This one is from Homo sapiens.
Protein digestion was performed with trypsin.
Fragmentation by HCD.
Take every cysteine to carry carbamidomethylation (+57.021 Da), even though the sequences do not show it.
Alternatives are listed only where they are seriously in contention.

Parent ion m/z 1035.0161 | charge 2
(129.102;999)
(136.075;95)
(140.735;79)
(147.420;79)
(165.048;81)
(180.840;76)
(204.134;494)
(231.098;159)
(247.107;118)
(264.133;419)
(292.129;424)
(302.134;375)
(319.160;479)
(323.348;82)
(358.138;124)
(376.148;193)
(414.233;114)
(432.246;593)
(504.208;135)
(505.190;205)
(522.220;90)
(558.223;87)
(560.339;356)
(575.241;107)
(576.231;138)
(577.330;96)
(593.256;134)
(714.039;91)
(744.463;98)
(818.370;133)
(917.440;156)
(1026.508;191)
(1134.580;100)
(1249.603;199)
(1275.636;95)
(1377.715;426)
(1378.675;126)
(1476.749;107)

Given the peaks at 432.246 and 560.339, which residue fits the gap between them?
The gap amounts to 128.093; the matching residue is lysine (K) at residue mass 128.095.

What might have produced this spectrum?
- QYTEAVKDCTEALKLDGK | very strong, 99%

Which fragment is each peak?
y1-18 (129.102), y4 (432.246), y2 (204.134), y3 (319.160), y12 (1377.715), b2 (292.129), a2 (264.133), y3-17 (302.134), y5 (560.339), b4-17 (505.190), y11 (1249.603), b3-17 (376.148), precursor-17^2+ (1026.508), internal TE (231.098), b8-18 (917.440), b5-17 (576.231), b4-18 (504.208), b5 (593.256), y4-18 (414.233), b5-18 (575.241), y10 (1134.580), y7 (744.463), immonium Y (136.075), b4 (522.220)